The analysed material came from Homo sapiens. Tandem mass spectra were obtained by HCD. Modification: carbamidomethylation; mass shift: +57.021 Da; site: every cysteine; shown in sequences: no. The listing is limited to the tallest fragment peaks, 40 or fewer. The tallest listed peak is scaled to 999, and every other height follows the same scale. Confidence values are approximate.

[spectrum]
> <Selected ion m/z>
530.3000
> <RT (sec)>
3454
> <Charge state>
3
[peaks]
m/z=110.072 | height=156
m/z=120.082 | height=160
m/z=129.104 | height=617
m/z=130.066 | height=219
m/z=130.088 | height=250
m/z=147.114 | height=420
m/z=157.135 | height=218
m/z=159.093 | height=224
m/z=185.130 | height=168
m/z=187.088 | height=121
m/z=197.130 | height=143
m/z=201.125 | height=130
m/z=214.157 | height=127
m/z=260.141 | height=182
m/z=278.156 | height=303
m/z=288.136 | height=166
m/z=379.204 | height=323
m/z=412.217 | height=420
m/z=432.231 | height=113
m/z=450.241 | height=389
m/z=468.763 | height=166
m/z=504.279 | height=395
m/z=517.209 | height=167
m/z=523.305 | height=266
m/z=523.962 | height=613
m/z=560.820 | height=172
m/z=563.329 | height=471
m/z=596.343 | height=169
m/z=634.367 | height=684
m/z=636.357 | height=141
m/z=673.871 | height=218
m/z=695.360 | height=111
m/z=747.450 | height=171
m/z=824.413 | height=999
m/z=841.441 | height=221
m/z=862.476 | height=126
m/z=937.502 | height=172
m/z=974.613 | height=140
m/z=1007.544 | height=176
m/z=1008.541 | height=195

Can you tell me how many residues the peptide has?
The peptide has 14 residues.

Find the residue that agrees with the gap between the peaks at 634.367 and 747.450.
The gap amounts to 113.083; the matching residue is leucine or isoleucine (L/I) at residue mass 113.084.

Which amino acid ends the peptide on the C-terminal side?
The residue is lysine (K).

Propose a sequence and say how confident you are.
- EVIKAWDIAIATMK: 99%

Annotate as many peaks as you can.
129.10  y1-H2O
130.09  y1-NH3
147.11  y1
159.09  imm(W)
201.13  a2
278.16  y2
379.20  y3
432.23  y4-H2O
450.24  y4
563.33  y5
634.37  y6
747.45  y7
862.48  y8